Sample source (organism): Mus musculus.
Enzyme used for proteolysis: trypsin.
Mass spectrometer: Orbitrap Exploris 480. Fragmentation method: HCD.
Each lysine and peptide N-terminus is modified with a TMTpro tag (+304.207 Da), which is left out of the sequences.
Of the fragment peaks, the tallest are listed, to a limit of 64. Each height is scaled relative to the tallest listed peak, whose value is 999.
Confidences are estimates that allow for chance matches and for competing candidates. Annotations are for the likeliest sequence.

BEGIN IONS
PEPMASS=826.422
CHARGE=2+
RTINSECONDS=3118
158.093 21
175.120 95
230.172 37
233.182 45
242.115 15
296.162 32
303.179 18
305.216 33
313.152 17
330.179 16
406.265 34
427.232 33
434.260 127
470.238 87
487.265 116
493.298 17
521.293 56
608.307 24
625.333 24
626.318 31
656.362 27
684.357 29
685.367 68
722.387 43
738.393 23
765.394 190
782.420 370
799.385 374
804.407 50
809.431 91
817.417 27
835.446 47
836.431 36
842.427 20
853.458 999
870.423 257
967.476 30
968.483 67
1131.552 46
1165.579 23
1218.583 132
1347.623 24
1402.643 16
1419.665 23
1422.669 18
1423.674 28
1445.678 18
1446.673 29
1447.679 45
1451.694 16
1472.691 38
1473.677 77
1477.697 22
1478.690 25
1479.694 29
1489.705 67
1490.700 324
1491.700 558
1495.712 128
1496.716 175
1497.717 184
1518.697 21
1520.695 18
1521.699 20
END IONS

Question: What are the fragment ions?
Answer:
175.120,y1 +R
303.179,y3 +GA
487.265,y5 +PS
685.367,y7 +PT
782.420,y8 +P
853.458,y9 +A
427.232,y9(2+)
968.483,y10 +D
1131.552,y11 +Y
1218.583,y12 +S
434.260,b1 +E
521.293,b2 +S
684.357,b3 +Y
799.385,b4 +D
870.423,b5 +A
967.476,b6 +P
1165.579,b8 +PT
158.093,y1-NH3
470.238,y5-NH3
765.394,y8-NH3
835.446,y9-H2O
836.431,y9-NH3
406.265,a1
493.298,a2
656.362,a3
842.427,a5
817.417,precursor-H2O(2+)
242.115,internal PSG
296.162,internal PPT
313.152,internal PSGA
305.216,whole tag

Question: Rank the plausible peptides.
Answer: ESYDAPPTPSGAR
Assignment confidence: near certain, 99%

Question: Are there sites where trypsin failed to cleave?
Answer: There are none.

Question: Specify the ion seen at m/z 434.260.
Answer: At m/z 434.260 the ion is b1, which denotes the first residue (E), charge 1+.

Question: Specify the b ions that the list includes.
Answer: b1, b2, b3, b4, b5, b6 and b8.